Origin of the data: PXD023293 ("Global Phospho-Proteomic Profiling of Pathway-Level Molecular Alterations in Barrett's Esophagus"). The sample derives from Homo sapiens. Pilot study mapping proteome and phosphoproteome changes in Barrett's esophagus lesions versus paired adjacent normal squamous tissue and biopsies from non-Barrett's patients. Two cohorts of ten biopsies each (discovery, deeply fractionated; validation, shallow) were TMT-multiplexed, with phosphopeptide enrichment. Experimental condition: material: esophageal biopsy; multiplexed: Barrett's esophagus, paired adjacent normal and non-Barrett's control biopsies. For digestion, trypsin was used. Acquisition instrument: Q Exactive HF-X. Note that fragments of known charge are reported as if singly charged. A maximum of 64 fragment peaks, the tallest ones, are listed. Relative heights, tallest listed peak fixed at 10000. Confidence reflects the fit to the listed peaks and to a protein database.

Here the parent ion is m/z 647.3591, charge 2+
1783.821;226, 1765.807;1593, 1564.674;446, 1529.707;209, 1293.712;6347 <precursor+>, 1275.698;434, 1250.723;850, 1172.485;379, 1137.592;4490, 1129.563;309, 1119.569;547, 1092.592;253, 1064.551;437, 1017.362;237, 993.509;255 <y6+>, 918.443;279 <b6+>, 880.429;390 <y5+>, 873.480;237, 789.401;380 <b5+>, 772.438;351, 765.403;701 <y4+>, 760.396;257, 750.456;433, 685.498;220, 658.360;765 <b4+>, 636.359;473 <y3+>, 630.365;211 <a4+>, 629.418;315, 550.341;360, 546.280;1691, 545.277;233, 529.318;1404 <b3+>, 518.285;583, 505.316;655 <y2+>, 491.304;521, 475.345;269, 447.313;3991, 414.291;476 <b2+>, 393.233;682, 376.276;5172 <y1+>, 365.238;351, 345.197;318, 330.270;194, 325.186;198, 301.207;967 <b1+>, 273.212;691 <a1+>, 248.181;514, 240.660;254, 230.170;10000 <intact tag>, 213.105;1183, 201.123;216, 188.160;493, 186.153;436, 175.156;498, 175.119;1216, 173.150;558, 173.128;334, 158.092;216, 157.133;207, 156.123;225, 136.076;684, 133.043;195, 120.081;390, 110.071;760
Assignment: [+229.1629]-ALDEMEK[+229.1629] (0.99)
Chemical formula: C50[13C]8H98N10[15N]2O18S
Theoretical neutral mass: 1292.7052 Da
Intensity explained: 49%
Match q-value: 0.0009
Protein match: Paraspeckle component 1 (PSPC1, Q8WXF1)
Protein's organism: Homo sapiens